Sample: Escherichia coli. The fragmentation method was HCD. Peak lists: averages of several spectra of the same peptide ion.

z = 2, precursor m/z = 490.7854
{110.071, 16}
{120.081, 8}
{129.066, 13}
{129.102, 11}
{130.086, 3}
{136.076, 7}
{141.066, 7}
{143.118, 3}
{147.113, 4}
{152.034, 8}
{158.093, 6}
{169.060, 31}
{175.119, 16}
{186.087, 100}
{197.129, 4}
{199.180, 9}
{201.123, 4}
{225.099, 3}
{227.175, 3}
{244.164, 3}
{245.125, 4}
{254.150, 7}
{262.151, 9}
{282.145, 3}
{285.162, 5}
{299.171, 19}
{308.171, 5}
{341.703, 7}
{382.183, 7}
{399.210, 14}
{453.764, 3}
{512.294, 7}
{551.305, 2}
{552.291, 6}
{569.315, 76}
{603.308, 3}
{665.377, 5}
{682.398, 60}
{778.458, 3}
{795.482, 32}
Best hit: GQIIGIHSR
Conf.: high, 99%
Monoisotopic mass: 979.5563 Da; Source protein: Large ribosomal subunit assembly factor BipA (bipA, P0DTT0); Residues: 521-529; Protein's organism: Escherichia coli; Residues the ladder does not order: G1-Q2
Fragment annotation:
{110.071, 16} (immonium H)
{120.081, 8} (unassigned)
{129.066, 13} (unassigned)
{129.102, 11} (unassigned)
{130.086, 3} (unassigned)
{136.076, 7} (unassigned)
{141.066, 7} (unassigned)
{143.118, 3} (unassigned)
{147.113, 4} (unassigned)
{152.034, 8} (unassigned)
{158.093, 6} (a2)
{169.060, 31} (b2-NH3)
{175.119, 16} (y1)
{186.087, 100} (b2)
{197.129, 4} (unassigned)
{199.180, 9} (internal II-CO)
{201.123, 4} (unassigned)
{225.099, 3} (internal HS)
{227.175, 3} (internal II)
{244.164, 3} (unassigned)
{245.125, 4} (y2-NH3)
{254.150, 7} (unassigned)
{262.151, 9} (y2)
{282.145, 3} (b3-NH3)
{285.162, 5} (y5++)
{299.171, 19} (b3)
{308.171, 5} (internal GIH)
{341.703, 7} (y6++)
{382.183, 7} (y3-NH3)
{399.210, 14} (y3)
{453.764, 3} (y8-NH3++)
{512.294, 7} (y4)
{551.305, 2} (y5-H2O)
{552.291, 6} (y5-NH3)
{569.315, 76} (y5)
{603.308, 3} (unassigned)
{665.377, 5} (y6-NH3)
{682.398, 60} (y6)
{778.458, 3} (y7-NH3)
{795.482, 32} (y7)